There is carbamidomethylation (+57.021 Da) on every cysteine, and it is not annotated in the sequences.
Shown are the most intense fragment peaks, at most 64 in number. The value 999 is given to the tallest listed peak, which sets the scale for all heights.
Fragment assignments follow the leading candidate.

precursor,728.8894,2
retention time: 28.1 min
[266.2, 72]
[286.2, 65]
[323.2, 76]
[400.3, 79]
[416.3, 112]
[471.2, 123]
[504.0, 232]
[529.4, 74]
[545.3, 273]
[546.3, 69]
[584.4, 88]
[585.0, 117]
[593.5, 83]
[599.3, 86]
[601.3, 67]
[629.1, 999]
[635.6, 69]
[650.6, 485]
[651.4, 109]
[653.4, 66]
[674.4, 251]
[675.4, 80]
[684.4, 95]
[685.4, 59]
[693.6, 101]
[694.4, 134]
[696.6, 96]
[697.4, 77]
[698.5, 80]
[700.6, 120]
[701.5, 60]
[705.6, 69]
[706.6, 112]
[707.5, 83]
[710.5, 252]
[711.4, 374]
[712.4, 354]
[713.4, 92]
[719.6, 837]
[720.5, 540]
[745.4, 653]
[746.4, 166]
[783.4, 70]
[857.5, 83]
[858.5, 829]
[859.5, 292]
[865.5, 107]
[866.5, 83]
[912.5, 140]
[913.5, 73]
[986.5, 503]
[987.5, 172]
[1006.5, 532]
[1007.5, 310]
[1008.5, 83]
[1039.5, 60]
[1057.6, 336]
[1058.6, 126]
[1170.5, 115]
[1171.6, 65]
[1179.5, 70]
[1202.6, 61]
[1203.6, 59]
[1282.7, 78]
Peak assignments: {"416.3": "y3 +QLR", "545.3": "y4 +E", "674.4": "y5 +E", "745.4": "y6 +A", "858.5": "y7 +L", "986.5": "y8 +K", "1057.6": "y9 +A", "529.4": "y9²⁺", "593.5": "y10²⁺ +Q", "629.1": "y11²⁺ +A", "693.6": "y12²⁺ +E", "400.3": "b4", "471.2": "b5 +A", "599.3": "b6 +K", "783.4": "b8 +LA", "912.5": "b9 +E", "1282.7": "b12 +EQL", "1039.5": "y9-H2O", "584.4": "y10-H2O²⁺", "694.4": "b7-H2O", "684.4": "a7 or y12-H2O²⁺", "719.6": "p-H2O²⁺", "546.3": "y4+i", "675.4": "y5+i", "746.4": "y6+i", "859.5": "y7+i", "913.5": "b9+i", "987.5": "y8+i", "1058.6": "y9+i"}
Proposed peptides:
1. AEAQAKLAEEQLR | 99%
Mods: none
Intensity explained: 57%
Bonds covered: 11 of 12
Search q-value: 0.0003
Neutral mass: 1455.764 Da
Cleavage: one end was not made by the enzyme
Order not fixed by the main ion series: Q11-L12

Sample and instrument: Synthetic tryptic peptides representing human proteins were made in pools of about 1,000 peptides and measured by LC-MS/MS. Runs differ by peptide pool and by fragmentation method (HCD, CID, ETD, EThCD), to build a spectral library for deep-learning spectrum prediction. Sample details: run type: standard; material: synthetic tryptic peptide pool. Peptides were fragmented with CID and the spectra were recorded on Orbitrap Fusion ETD. MS2 resolution: low (0.5 m/z tolerance). No biological sample was used; the peptides were synthesised.